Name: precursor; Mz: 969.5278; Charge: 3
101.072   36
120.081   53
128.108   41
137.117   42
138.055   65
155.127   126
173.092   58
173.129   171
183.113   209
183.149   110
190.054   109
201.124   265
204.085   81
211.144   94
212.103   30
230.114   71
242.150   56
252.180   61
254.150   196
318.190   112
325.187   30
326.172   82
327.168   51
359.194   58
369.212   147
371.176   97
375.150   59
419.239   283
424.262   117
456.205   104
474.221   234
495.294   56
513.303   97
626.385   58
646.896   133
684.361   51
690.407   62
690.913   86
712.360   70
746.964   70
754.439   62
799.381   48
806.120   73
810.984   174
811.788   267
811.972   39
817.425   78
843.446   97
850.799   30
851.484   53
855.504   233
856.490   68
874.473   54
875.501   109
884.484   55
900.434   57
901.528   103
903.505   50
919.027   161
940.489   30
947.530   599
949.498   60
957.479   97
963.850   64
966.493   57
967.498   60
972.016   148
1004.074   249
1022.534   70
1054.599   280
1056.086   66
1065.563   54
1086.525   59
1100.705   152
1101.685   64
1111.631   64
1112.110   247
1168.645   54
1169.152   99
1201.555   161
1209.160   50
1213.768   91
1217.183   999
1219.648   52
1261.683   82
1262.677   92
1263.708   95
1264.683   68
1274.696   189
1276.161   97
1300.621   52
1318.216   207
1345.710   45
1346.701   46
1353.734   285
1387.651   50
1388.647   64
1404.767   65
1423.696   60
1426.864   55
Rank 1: VTASDPLDTLGSEGALSPGGVASLLRLPRG
Estimated probability: 99%
Also possible: none in contention
PTMs: none
Calculated mass: 2905.5509 Da
Error: +3.7 ppm
Backbone bonds with an ion: 15 of 29
Measured neutral mass: 2905.562 Da
Ion assignments:
1217.183 y25²⁺
947.530 y20²⁺
1353.734 y28²⁺
1054.599 y22²⁺
201.124 b2
1004.074 y21²⁺
1112.110 y23²⁺
474.221 b5
183.113 b2-H2O
1318.216 y27²⁺
254.150 b3-H2O
1274.696 y26²⁺
810.984 y17²⁺
173.129 a2
919.027 y19²⁺
369.212 internal-ALSP
646.896 y13²⁺
183.149 internal-PL-CO
875.501 y18²⁺
456.205 b5-H2O
1169.152 y24²⁺ iso1
211.144 internal-PL
690.913 y14²⁺ iso1
326.172 internal-DPL
746.964 y15²⁺
963.850 prec-NH3³⁺
690.407 y14²⁺
375.150 internal-TASD
173.092 internal-TA
359.194 b4
900.434 b9
242.150 internal-GAL
1168.645 y24²⁺
684.361 b7
799.381 b8
212.103 internal-PGG

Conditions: Species: Homo sapiens. Experimental condition: material: prostate tissue, FFPE radical prostatectomy; extract: whole cell protein extract, FASP digest; method: super-SILAC spike-in, SAX fractionation, Q Exactive. Method used for fragmentation: HCD.